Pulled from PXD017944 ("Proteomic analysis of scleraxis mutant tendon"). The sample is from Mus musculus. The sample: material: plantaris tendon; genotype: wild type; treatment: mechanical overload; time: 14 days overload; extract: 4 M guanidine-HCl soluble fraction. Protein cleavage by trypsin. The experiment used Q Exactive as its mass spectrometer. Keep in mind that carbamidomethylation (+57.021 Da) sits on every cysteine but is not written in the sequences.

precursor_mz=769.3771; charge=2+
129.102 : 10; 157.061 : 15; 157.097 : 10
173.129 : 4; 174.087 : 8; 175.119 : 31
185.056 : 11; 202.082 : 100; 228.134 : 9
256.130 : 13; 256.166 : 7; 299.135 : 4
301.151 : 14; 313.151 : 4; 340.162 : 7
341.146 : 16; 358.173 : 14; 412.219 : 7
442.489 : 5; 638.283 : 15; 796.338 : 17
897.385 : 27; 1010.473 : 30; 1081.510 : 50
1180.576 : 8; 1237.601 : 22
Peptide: SNVGVALTFNCAER
Confidence: almost certain, 99%
Formula: C64H104N20O22S | Calculated monoisotopic mass: 1536.7355 Da | Error: +2.7 ppm | Bond coverage: 8 of 13 | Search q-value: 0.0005 | From protein: Cartilage intermediate layer protein 1 (Cilp, Q66K08) | Organism: Mus musculus | Residues whose order the peaks leave open: S1-N2, F9-E13
Fragment annotation:
ion	m/z
b2	202.082
y9	1081.510
y1	175.119
y8	1010.473
y7	897.385
y11	1237.601
y6	796.338
b4-NH3	341.146
b3	301.151
b4	358.173
b2-NH3	185.056
int. VG-CO	129.102
int. VG	157.097
int. GVA	228.134
y10	1180.576
a2	174.087
b4-H2O	340.162
int. VGV	256.166